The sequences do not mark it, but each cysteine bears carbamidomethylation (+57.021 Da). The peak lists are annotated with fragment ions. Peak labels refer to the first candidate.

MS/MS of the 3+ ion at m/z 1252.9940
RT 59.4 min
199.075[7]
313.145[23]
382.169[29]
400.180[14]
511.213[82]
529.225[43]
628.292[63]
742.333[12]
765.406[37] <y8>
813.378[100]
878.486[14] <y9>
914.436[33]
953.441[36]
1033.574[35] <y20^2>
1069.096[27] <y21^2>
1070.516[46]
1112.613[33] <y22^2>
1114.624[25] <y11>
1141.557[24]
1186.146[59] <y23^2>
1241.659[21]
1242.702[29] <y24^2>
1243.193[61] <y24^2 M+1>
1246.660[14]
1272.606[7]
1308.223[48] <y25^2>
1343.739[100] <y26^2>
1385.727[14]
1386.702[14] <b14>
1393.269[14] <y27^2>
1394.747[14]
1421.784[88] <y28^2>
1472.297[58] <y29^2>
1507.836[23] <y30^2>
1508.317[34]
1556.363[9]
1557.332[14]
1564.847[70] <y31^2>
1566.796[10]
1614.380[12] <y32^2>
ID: EALSEVNATGVAMLFSAGTFLYVATVHVLPEVGGIGH
Est. probability: 0.60
Precursor neutral mass: 3755.960 Da

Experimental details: Origin (species): Homo sapiens. Method used for fragmentation: HCD.